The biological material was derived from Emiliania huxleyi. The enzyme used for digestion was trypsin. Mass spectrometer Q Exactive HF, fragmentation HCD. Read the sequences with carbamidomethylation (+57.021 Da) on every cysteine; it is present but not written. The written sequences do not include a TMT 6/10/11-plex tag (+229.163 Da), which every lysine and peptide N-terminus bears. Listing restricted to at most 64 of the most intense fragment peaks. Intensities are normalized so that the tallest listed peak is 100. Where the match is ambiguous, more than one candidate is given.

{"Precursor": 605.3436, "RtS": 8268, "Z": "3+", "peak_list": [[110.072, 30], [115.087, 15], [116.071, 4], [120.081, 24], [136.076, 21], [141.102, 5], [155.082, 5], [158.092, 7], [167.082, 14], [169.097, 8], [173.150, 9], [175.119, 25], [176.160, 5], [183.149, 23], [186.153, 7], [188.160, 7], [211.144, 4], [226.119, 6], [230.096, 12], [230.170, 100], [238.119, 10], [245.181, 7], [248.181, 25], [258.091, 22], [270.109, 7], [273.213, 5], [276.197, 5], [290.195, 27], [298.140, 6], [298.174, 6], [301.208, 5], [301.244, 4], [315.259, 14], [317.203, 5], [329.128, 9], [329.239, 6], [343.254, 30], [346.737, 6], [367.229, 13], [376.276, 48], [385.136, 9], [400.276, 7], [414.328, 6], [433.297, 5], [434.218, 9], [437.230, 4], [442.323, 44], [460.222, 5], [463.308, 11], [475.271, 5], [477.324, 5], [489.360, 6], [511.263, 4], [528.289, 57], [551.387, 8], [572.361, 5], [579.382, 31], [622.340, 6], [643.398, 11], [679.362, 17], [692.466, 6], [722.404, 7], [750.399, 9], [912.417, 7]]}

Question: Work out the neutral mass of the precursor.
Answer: Taking the proton mass 1.00728 off the m/z and then multiplying by 3 gives 1813.009 Da.

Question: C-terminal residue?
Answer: R, arginine.

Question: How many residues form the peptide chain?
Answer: A total of 14 residues.

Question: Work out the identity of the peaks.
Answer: 175.12 = y1 +R; 528.29 = y4 +PQQ; 912.42 = y8; 343.25 = b1 +I; 442.32 = b2 +V; 579.38 = b3 +H; 290.20 = b3(2+); 692.47 = b4 +L; 346.74 = b4(2+); 158.09 = y1-NH3; 511.26 = y4-NH3; 315.26 = a1; 414.33 = a2; 551.39 = a3; 270.11 = int PGD; 385.14 = int PGDD; 110.07 = imm. H; 230.17 = intact tag

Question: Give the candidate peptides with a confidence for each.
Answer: IVHLPLPGDDPQQR
Confidence: very strong, 99%

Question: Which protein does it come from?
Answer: UDP-glucuronate decarboxylase (EHUX00137_LOCUS19323, R1E5N3), residues 273 to 286 (other genes whose proteins hold it: 2).